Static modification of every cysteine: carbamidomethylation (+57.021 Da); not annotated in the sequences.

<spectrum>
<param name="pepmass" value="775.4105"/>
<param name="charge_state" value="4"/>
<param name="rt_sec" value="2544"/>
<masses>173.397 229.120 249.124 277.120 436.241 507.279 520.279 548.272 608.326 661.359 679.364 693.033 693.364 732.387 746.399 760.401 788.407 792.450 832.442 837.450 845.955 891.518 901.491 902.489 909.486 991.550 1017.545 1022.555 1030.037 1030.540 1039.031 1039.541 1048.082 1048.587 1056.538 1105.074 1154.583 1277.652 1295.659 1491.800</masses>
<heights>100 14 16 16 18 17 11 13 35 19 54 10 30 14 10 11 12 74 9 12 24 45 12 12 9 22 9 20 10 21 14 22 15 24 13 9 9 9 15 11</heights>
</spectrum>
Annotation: 249.124: a2, 277.120: b2, 436.241: y4, 507.279: y5, 520.279: a5, 548.272: b5, 608.326: y6, 661.359: b6, 679.364: y7, 732.387: b7, 746.399: b15(2+), 792.450: y8, 837.450: b17-NH3(2+), 845.955: b17(2+), 891.518: y9, 902.489: b18(2+), 1022.555: y10, 1030.037: b21-H2O(2+), 1030.540: b21-NH3(2+), 1039.031: b21(2+), 1039.541: b21(2+) iso1, 1277.652: y13-H2O, 1295.659: y13, 1491.800: b15
Match: FETGLLAPQAHGAVVAQLGDTMVLATATTSK (confidence 0.90)
Mods: none; Formula: C136H224N36O44S; Calculated mass: 3097.6118 Da; Protein match: Polyribonucleotide nucleotidyltransferase (pnp, A0A0D8FYI0); Order not fixed by the main ion series: F1-E2, T3-L5, P8-V15, A16-Q17, G19-T21, T28-K31

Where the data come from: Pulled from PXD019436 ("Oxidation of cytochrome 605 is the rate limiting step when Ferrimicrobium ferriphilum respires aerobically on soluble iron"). In terms of species, the sample is from Ferrimicrobium acidiphilum DSM 19497. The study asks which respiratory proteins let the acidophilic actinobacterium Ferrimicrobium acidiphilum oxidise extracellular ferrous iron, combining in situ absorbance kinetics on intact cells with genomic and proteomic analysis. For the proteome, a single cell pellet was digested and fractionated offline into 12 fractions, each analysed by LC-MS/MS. Conditions of this sample: run type: fraction series; strain: DSM 19497; material: cells; fraction: basic reverse phase fraction 04. The enzyme used for digestion was trypsin. Setup: Orbitrap Fusion, HCD.